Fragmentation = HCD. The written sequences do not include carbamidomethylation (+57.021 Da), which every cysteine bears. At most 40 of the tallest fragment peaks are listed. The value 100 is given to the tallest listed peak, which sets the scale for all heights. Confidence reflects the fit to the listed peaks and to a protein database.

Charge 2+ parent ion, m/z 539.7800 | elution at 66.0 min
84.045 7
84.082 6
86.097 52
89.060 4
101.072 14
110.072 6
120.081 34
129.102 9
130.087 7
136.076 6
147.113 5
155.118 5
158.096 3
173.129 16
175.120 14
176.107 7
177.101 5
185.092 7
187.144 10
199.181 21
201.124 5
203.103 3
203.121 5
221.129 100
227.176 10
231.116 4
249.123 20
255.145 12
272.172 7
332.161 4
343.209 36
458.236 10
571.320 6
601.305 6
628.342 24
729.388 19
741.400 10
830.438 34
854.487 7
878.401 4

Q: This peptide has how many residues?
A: Its length is 10 residues.

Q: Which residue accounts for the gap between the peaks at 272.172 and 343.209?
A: Difference 71.037, in line with alanine (A) (residue mass 71.037).

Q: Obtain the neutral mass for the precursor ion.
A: The value is 1077.545 Da, the product of (m/z − 1.00728) and 2.

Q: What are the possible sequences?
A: TFTTGLDAPR
Probability correct: 99%

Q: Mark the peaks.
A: 86.10 immonium L/I, 120.08 immonium F, 175.12 y1+, 185.09 internal TT-H2O, 203.10 internal TT, 221.13 a2+, 231.12 b2-H2O+, 249.12 b2+, 255.15 y2-NH3+, 272.17 y2+, 332.16 b3-H2O+, 343.21 y3+, 458.24 y4+, 571.32 y5+, 628.34 y6+, 729.39 y7+, 830.44 y8+

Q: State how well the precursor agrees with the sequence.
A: Taking 539.7800 as the calculated m/z, the error equals 0.0 ppm.